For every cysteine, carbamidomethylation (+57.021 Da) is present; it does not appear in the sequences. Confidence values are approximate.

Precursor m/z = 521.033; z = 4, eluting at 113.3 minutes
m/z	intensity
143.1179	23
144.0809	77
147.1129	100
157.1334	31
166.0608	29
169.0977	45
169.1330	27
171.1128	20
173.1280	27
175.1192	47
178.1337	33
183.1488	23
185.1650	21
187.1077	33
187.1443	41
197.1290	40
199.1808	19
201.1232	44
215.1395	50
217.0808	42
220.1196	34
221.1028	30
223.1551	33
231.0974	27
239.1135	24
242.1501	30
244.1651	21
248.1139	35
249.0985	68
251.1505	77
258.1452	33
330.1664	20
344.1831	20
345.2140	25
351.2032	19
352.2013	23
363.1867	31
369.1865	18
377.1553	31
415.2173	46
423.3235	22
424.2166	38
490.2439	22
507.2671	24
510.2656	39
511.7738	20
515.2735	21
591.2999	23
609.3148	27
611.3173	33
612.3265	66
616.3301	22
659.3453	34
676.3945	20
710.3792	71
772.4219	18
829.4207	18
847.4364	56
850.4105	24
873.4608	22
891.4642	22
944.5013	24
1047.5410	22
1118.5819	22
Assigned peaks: 147.1129 = y1 | 363.1867 = y3 | 510.2656 = y4 | 609.3148 = y5 | 710.3792 = y6 | 847.4364 = y7 | 424.2166 = y7(2+) | 1047.5410 = y9 | 1118.5819 = y10 | 616.3301 = y11(2+) | 242.1501 = b2 | 507.2671 = b4 | 258.1452 = y2-H2O | 829.4207 = y7-H2O | 415.2173 = y7-H2O(2+) | 515.2735 = y9-H2O(2+) | 352.2013 = b3-H2O | 490.2439 = b4-NH3 | 344.1831 = internal LTE
Putative peptide: LQQHLTEIASLHTVFSEK
Probability correct: 99%
Monoisotopic mass: 2080.0953 Da
Share of listed intensity explained: 31%
Organism: Caenorhabditis elegans
Stretches of unproven order: L1-Q2, Q3-H4, L5-E7, S10-L11, S16-E17

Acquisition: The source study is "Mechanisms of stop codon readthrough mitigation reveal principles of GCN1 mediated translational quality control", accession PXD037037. The study's record names Caenorhabditis elegans and Homo sapiens. Proteolysis was carried out with trypsin. Setup: Q Exactive HF, HCD.